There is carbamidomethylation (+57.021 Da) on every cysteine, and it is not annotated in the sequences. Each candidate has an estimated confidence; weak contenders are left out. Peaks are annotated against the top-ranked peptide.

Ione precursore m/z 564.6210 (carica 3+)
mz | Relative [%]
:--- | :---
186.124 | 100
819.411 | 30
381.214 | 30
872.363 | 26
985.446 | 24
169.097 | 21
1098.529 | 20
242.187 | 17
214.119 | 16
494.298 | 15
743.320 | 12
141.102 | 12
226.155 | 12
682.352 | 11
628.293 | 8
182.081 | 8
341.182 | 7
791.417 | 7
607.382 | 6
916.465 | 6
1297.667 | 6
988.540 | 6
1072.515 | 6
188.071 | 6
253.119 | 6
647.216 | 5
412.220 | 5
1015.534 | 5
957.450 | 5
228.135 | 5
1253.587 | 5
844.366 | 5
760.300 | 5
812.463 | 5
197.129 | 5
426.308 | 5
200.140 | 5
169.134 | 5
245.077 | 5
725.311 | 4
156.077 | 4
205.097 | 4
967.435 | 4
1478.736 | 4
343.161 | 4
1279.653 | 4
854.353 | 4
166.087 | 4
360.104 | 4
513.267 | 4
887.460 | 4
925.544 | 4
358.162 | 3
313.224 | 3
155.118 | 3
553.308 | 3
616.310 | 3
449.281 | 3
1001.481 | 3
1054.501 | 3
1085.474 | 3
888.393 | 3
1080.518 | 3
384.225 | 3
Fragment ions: 182.081 = y1, 253.119 = y2, 381.214 = y3, 494.298 = y4, 607.382 = y5, 1253.587 = y11, 1478.736 = y13, 214.119 = b2, 1085.474 = b10, 186.124 = a2, 313.224 = IKA internal, 341.182 = PKD internal, 358.162 = DEI internal, 360.104 = DDE internal, 412.220 = PKDA internal, 426.308 = IIKA internal, 513.267 = PKDAT internal, 628.293 = PKDATD internal
Proposed sequence: NVPKDATDDEIIKAY (high, 99%)
Mods: none; Molecular formula: C74H118N18O27; Calculated mass: 1690.8414 Da; Precursor mass error: -0.1 ppm; Backbone bonds with an ion: 7 of 14; Protein match: J domain-containing protein (dnj-9, P91243); Taxon: Caenorhabditis elegans; Residues the ladder does not order: N1-V2, P3-K4, D5-E10

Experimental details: Taxon: Caenorhabditis elegans. Experimental condition: strain: syp-4::ha(ie29); gfp::cosa-1(meIs8); genotype: HA-tagged SYP-4, GFP-tagged COSA-1; material: meiotic nuclei from germline; time: young adult (48 hours after L1); medium: peptone-enriched nematode growth medium with E. coli OP50; treatment: bait: anti-HA antibody (SYP-4::HA); extract: anti-HA immunoprecipitation, in-gel digestion. Protease used: chymotrypsin.